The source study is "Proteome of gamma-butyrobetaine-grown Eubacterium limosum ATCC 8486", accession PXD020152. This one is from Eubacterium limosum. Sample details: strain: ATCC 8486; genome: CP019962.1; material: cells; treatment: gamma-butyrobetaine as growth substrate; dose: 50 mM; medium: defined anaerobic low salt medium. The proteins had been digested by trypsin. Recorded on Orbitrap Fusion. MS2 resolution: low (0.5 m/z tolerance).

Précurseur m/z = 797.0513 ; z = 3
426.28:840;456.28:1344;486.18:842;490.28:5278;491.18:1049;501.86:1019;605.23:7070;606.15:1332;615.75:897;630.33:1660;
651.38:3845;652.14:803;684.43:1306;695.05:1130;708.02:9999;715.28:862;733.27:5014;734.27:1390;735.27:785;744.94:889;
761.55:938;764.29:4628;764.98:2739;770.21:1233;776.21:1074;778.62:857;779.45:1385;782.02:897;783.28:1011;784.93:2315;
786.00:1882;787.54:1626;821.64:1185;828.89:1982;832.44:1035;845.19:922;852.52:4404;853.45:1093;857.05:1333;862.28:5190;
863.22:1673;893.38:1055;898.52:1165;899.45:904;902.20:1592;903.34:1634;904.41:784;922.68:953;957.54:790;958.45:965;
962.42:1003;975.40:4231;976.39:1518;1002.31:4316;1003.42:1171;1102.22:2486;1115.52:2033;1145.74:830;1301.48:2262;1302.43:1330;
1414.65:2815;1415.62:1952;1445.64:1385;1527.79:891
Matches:
1. IC[+57.0215]DQISDAVLDAIIEQDPM[+15.9949]AR	99%
PTMs: carbamidomethylation on C2 and oxidation on M19
Molecular formula: C99H165N27O37S2
Calculated mass: 2388.1301 Da
Mass error: +0.8 ppm
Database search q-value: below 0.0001
Precursor neutral mass: 2388.132 Da
Ions assigned: 490.28 y4, 491.18 y4 iso1, 605.23 y5, 606.15 y5 iso1, 615.75 b11++, 630.33 b5, 651.38 b12++, 708.02 b13++, 715.28 y6-H2O, 733.27 y6, 734.27 y6 iso1, 764.29 b14++, 779.45 y14++, 828.89 b15++, 832.44 b7, 862.28 y7, 863.22 y7 iso1, 893.38 b16++, 903.34 b8, 904.41 b8 iso1, 957.54 y8-H2O, 975.40 y8, 976.39 y8 iso1, 1002.31 b9, 1003.42 b9 iso1, 1115.52 b10, 1301.48 b12, 1302.43 b12 iso1, 1414.65 b13, 1415.62 b13 iso1, 1527.79 b14